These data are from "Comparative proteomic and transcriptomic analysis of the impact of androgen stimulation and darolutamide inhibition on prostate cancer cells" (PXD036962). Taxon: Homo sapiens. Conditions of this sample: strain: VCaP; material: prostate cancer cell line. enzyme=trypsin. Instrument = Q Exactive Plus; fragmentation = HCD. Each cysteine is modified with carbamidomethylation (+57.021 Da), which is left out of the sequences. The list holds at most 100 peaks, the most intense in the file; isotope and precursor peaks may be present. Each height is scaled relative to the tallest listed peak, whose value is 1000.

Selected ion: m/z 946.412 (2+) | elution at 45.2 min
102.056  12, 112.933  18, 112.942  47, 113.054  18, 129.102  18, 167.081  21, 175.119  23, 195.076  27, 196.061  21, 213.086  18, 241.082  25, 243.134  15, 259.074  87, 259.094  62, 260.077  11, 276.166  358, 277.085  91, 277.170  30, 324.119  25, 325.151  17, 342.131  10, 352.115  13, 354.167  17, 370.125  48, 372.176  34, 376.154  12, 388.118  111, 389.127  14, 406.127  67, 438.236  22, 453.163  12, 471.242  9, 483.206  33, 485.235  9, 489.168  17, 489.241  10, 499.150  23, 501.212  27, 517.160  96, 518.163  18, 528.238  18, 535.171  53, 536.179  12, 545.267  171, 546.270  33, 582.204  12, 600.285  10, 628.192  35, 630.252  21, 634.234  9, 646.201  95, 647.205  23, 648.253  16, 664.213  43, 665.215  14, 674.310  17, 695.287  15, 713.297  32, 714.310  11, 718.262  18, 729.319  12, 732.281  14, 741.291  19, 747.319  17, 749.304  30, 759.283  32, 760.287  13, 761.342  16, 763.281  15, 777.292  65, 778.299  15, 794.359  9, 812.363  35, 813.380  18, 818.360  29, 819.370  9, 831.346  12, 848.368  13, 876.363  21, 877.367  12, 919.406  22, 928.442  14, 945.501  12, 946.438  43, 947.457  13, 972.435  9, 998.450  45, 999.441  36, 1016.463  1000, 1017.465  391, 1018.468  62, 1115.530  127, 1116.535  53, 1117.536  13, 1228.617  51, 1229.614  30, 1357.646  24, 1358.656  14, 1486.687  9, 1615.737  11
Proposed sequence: EM[Oxidation]EEELVPTGSEPGDTR
Conf.: firm, 99%
PTMs: oxidation on M2
Elemental formula: C76H122N20O34S
Theoretical neutral mass: 1890.8153 Da
Backbone bonds with an ion: 13 of 16
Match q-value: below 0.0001
Fragment ions: 102.056 [a_1] | 175.119 [y_1] | 213.086 [b_2-CH4SO] | 241.082 [int EE-H2O] | 243.134 [int EL] | 259.074 [b_2-H2O] | 259.094 [int EE] | 260.077 [b_2-H2O 13C] | 276.166 [y_2] | 277.085 [b_2] | 277.170 [y_2 13C] | 342.131 [b_3-CH4SO] | 354.167 [int EEL-H2O] | 372.176 [int EEL] | 388.118 [b_3-H2O] | 406.127 [b_3] | 471.242 [int EELV] | 517.160 [b_4-H2O] | 518.163 [b_4-H2O 13C] | 528.238 [y_5-NH3] | 535.171 [b_4] | 536.179 [b_4 13C] | 545.267 [y_5] | 546.270 [y_5 13C] | 646.201 [b_5-H2O] | 647.205 [b_5-H2O 13C] | 664.213 [b_5] | 665.215 [b_5 13C] | 674.310 [y_6] | 713.297 [b_6-CH4SO] | 749.304 [a_6] | 759.283 [b_6-H2O] | 760.287 [b_6-H2O 13C] | 761.342 [y_7] | 777.292 [b_6] | 778.299 [b_6 13C] | 812.363 [b_7-CH4SO] | 818.360 [y_8] | 819.370 [y_8 13C] | 848.368 [a_7] | 876.363 [b_7] | 877.367 [b_7 13C] | 919.406 [y_9] | 998.450 [y_10-H2O] | 999.441 [y_10-NH3] | 1016.463 [y_10] | 1017.465 [y_10 13C] | 1018.468 [y_10 13C2] | 1115.530 [y_11] | 1116.535 [y_11 13C] | 1117.536 [y_11 13C2] | 1228.617 [y_12] | 1229.614 [y_12 13C] | 1357.646 [y_13] | 1358.656 [y_13 13C] | 1486.687 [y_14] | 1615.737 [y_15]